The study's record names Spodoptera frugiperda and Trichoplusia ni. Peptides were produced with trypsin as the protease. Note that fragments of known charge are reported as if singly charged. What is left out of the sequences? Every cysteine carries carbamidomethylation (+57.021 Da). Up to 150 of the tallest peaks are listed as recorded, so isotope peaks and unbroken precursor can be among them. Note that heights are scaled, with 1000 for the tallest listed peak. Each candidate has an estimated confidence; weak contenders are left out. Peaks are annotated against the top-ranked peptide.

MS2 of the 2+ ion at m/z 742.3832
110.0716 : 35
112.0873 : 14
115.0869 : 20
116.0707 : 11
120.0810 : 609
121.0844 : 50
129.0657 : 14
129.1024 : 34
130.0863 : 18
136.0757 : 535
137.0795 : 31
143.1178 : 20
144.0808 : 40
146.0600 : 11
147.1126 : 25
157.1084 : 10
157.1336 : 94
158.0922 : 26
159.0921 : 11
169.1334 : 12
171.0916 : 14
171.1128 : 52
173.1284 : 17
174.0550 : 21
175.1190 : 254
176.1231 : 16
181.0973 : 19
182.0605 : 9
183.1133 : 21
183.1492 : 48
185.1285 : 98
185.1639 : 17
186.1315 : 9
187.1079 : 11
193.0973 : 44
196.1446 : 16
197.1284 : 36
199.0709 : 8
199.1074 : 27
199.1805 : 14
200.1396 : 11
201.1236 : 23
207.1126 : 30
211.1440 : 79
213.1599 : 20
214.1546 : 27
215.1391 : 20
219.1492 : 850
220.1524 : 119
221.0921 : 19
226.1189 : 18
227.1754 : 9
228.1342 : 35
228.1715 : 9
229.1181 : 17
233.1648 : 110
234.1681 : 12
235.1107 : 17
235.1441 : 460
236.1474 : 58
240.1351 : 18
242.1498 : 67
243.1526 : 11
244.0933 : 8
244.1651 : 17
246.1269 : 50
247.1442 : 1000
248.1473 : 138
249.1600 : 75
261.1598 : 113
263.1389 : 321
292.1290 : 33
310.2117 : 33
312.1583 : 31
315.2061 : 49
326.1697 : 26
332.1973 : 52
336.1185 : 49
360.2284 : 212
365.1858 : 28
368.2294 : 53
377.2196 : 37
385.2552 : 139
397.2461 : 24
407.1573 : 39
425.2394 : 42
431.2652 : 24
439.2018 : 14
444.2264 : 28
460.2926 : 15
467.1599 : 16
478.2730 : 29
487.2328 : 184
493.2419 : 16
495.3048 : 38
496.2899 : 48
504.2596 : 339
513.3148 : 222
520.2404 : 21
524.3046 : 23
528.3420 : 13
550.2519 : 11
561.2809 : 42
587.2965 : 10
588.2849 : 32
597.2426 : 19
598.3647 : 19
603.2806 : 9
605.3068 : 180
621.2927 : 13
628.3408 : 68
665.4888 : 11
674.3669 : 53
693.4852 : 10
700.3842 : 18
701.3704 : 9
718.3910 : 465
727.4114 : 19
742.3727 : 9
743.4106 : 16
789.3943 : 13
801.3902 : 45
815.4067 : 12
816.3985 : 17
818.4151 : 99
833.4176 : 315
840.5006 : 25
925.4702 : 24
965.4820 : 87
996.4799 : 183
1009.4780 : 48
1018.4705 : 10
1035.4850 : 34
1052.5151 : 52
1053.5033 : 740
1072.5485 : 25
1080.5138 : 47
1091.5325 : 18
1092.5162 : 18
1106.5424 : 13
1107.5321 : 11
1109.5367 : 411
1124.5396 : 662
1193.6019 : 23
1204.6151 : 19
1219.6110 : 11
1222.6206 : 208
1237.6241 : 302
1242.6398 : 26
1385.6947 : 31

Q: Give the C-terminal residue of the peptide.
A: The residue is arginine (R).

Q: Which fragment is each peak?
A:
y1 +R	175.1190
y4 +PTM	504.2596
y5 +T	605.3068
y6 +L	718.3910
y7 +D	833.4176
y8 +Y	996.4799
y9 +G	1053.5033
y10 +A	1124.5396
y11 +L	1237.6241
b2 +VF	247.1442
b3 +L	360.2284
b4 +A	431.2652
y1-H2O	157.1084
y1-NH3	158.0922
y4-NH3	487.2328
y5-H2O	587.2965
y5-NH3	588.2849
y6-H2O	700.3842
y6-NH3	701.3704
y7-H2O	815.4067
y7-NH3	816.3985
y9-H2O	1035.4850
y11-H2O	1219.6110
a2	219.1492
int AG	129.0657
int LA-CO	157.1336
int TP-CO	171.1128
int TP-H2O	181.0973
int LA	185.1285
int GY-CO	193.0973
int LT-H2O	197.1284
int TP	199.1074
int DL-CO	201.1236
int LT	215.1391
int GY	221.0921
int DL	229.1181
int FL-CO	233.1648
int LAG	242.1498
int FL	261.1598
int AGY	292.1290
int FLA	332.1973
int GYD	336.1185
int AGYD	407.1573
R-NH3 immonium	112.0873
F immonium	120.0810
Y immonium	136.0757
F immonium isotope	121.0844
Y immonium isotope	137.0795
y1 isotope	176.1231
int LA isotope	186.1315
a2 isotope	220.1524
int FL-CO isotope	234.1681
int LAG isotope	243.1526
b2 isotope	248.1473

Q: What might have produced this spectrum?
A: {"VFLAGYDLTPTMR": "99%"}